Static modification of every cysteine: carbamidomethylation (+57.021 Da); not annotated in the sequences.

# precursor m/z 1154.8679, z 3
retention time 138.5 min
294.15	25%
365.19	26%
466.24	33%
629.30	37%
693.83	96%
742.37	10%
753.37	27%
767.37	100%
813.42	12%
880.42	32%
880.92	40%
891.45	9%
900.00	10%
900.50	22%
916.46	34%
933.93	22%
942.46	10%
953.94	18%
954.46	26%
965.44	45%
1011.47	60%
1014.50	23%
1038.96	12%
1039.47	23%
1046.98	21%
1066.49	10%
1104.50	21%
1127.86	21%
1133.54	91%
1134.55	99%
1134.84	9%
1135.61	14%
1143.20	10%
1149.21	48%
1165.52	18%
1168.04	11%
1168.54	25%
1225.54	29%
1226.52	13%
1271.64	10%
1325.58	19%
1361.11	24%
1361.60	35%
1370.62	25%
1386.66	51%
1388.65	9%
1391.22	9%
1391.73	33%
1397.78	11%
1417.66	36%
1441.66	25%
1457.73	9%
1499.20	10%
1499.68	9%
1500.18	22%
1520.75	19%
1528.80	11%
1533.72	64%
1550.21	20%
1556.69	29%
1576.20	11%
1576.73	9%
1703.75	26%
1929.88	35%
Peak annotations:
767.37 → b14²⁺
1134.55 → b11
693.83 → b13²⁺
1133.54 → prec-CH4SO³⁺
1533.72 → b14
1011.47 → b18²⁺
1386.66 → b13
1149.21 → prec-NH3³⁺
965.44 → y17²⁺
880.92 → b16²⁺ isotope
629.30 → y5
1417.66 → b26²⁺
1929.88 → y17
466.24 → y4
880.42 → b16²⁺
1225.54 → b22²⁺
1556.69 → y14
1703.75 → y15
365.19 → y3
1370.62 → y12
294.15 → y2
1441.66 → y13
1168.54 → b21²⁺ isotope
1361.11 → b25²⁺
1039.47 → y18²⁺ isotope
1046.98 → b19²⁺
1325.58 → b24²⁺
953.94 → b17²⁺
1038.96 → y18²⁺
813.42 → y7
1576.20 → b29-H2O²⁺
1168.04 → b21²⁺
742.37 → y6
1499.20 → b27²⁺
1271.64 → b12
942.46 → y8
1576.73 → b29-NH3²⁺
891.45 → b8
Best candidate: IAQGAMYRGSVHDFPEFDANQDAEALYTAM(+15.99)K
How sure: secure
Modifications: oxidation on M30
Elemental formula: C151H224N40O50S2
Precursor mass error: +4.7 ppm
Matched intensity: 73%
Backbone bonds with an ion: 18 of 30
Observed mass: 3461.582 Da

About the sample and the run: This one is from Mus musculus. Experimental condition: material: primary hepatocytes; genotype: liver-specific Cluh knockout. Proteolysis: trypsin. Precursors were fragmented using HCD; instrument: Q Exactive.